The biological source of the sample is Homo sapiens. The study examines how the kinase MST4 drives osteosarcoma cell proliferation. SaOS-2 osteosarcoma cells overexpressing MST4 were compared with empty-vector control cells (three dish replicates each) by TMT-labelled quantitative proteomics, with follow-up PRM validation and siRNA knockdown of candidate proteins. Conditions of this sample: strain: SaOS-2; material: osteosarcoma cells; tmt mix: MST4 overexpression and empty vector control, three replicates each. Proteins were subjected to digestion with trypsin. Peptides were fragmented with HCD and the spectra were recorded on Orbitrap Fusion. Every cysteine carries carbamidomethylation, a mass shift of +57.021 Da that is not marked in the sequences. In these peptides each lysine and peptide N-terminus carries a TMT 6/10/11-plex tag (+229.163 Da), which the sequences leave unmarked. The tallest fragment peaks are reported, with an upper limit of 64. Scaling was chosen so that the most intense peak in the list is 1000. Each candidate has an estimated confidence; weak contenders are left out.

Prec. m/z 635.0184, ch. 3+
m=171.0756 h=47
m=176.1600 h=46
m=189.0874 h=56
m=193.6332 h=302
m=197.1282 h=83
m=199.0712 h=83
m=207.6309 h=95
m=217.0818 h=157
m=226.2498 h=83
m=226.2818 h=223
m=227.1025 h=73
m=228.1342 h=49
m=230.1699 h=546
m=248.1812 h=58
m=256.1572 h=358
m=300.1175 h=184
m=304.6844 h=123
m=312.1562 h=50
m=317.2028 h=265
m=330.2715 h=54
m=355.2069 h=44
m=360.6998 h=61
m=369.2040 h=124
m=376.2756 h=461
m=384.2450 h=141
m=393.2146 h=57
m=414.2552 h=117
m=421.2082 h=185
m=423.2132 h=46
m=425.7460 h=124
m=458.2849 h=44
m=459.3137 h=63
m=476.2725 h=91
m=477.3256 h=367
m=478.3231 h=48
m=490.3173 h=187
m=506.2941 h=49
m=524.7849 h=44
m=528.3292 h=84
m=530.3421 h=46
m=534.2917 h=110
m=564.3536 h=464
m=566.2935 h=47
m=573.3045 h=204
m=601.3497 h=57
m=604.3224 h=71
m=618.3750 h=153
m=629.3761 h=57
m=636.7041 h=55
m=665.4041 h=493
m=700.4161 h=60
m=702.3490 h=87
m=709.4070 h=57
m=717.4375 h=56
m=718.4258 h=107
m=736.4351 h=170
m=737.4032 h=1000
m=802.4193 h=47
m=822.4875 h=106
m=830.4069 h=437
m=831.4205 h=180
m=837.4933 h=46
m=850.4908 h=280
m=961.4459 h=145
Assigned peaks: 376.2756 -> y1, 477.3256 -> y2, 564.3536 -> y3, 665.4041 -> y4, 736.4351 -> y5, 837.4933 -> y6, 317.2028 -> b1, 414.2552 -> b2, 737.4032 -> b5, 850.4908 -> b6, 459.3137 -> y2-H2O, 718.4258 -> y5-H2O, 709.4070 -> a5, 822.4875 -> a6, 421.2082 -> int(PPPE), 534.2917 -> int(PPPEL), 230.1699 -> intact tag
Top candidate: SPPPELTDTATSTK - very strong, 99%
Molecular formula: C77[13C]8H141N17[15N]2O29; Theoretical neutral mass: 1902.0352 Da; Matched intensity: 49%; Cleavages seen: 10 of 13; Protein: Proliferation marker protein Ki-67 (MKI67, P46013); Organism: Homo sapiens